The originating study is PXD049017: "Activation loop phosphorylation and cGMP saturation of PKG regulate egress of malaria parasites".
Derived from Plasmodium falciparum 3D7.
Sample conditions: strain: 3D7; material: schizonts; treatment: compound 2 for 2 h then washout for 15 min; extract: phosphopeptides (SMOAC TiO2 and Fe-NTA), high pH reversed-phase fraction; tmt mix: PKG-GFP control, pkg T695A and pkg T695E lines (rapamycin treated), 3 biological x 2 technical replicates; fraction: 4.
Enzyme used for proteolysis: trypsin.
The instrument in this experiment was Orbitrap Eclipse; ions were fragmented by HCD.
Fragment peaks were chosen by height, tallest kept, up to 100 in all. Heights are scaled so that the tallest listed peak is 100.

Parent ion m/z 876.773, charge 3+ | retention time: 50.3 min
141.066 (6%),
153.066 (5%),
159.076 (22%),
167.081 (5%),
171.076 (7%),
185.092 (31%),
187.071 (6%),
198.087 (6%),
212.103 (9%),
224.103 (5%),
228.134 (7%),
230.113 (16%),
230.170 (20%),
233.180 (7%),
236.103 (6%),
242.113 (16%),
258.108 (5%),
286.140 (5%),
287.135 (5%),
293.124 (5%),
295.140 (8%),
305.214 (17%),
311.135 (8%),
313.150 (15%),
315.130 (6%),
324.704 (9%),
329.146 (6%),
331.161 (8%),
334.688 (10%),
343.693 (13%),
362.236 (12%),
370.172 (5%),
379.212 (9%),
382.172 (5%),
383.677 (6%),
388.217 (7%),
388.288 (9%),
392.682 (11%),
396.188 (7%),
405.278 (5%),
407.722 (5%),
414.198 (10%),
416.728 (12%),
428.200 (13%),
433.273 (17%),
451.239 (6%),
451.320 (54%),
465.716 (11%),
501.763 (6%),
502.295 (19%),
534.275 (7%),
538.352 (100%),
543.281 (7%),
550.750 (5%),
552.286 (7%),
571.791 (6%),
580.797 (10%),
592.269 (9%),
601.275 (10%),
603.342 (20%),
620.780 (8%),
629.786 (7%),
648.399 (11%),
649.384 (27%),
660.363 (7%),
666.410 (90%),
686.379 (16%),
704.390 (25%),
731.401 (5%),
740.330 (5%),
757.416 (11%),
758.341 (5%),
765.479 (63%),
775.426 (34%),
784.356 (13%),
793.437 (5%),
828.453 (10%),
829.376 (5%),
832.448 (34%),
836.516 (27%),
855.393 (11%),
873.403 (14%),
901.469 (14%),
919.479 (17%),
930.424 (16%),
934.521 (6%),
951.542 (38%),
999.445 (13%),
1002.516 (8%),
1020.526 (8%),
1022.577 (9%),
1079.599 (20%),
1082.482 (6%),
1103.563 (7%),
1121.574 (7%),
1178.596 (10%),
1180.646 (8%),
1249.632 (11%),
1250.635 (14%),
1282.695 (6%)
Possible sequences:
1. (tmtpro)-GASTT(ph)AGSTTGATTGAN(deam)AVQSK(tmtpro), probability 90%
Mods: a TMTpro tag on the N-terminus, phosphorylation on T5, deamidation on N17 and a TMTpro tag on K22; Chemical formula: C92[13C]14H181N26[15N]4O44P; Monoisotopic mass: 2627.2937 Da; Matched intensity: 65%; Bond coverage: 13 of 21; From protein: Knob-associated histidine-rich protein (PF3D7_0202000, Q9TY99); Residues: 596-617; Species: Plasmodium falciparum; Neutral mass: 2627.297 Da
Peak identities: 141.07 internal-AS-H2O, 159.08 internal-AS, 187.07 internal-AN(deam), 212.10 internal-TGA-H2O, 228.13 internal-VQ, 230.11 internal-TGA, 258.11 internal-AN(deam)A, 286.14 internal-N(deam)AV, 305.21 tag ion, 315.13 internal-GAN(deam)A, 324.70 y3-H2O++, 331.16 internal-TTGA, 362.24 b1+, 405.28 a2+, 414.20 internal-N(deam)AVQ, 433.27 b2+, 451.32 y1+, 502.30 b3-H2O+, 538.35 y2+, 603.34 b4-H2O+, 648.40 y3-H2O+, 649.38 y3-NH3+, 666.41 y3+, 704.39 b5-H3PO4+, 765.48 y4+, 775.43 b6-H3PO4+, 784.36 b5-H2O+, 832.45 b7-H3PO4+, 836.52 y5+, 855.39 b6-H2O+, 873.40 b6+, 919.48 b8-H3PO4+, 930.42 b7+, 934.52 y6-NH3+, 951.54 y6+, 999.45 b8-H2O+, 1020.53 b9-H3PO4+, 1022.58 y7+, 1079.60 y8+, 1121.57 b10-H3PO4+, 1178.60 b11-H3PO4+, 1180.65 y9+, 1249.63 b12-H3PO4+, 1250.64 b12-H3PO4+ isotope